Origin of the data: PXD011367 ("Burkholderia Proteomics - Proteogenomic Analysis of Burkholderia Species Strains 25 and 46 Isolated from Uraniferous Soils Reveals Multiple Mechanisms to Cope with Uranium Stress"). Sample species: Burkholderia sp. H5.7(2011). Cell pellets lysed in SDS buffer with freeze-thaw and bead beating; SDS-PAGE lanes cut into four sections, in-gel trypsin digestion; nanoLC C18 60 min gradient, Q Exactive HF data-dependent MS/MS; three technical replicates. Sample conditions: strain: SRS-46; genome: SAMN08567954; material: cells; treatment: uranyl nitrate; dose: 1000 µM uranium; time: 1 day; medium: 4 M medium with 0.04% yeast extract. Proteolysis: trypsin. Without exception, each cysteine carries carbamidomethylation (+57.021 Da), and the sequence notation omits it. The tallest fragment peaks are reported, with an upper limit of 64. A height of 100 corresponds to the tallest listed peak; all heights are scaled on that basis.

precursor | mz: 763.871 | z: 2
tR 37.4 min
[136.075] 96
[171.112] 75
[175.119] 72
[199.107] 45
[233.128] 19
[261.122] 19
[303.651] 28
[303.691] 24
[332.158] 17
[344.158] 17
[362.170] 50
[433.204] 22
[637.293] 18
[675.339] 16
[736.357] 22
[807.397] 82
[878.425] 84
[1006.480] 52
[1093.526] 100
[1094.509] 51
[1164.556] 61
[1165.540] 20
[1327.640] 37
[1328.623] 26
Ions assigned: 1093.526 y10, 136.075 imm Y, 878.425 y8, 807.397 y7, 171.112 a2, 175.119 y1, 1164.556 y11, 1006.480 y9, 362.170 b3, 199.107 b2, 1327.640 y12, 433.204 b4, 736.357 y6, 1165.540 b11, 233.128 internal PY-CO, 261.122 internal PY, 637.293 y5, 332.158 internal PYA, 344.158 b3-H2O
Match: TPYASQAAVEFADR as its M+1 isotope - strong, 90%
PTMs: none; Matched intensity: 86%; Bond coverage: 10 of 13; Residues the ladder does not order: T1-P2, E10-F11, A12-D13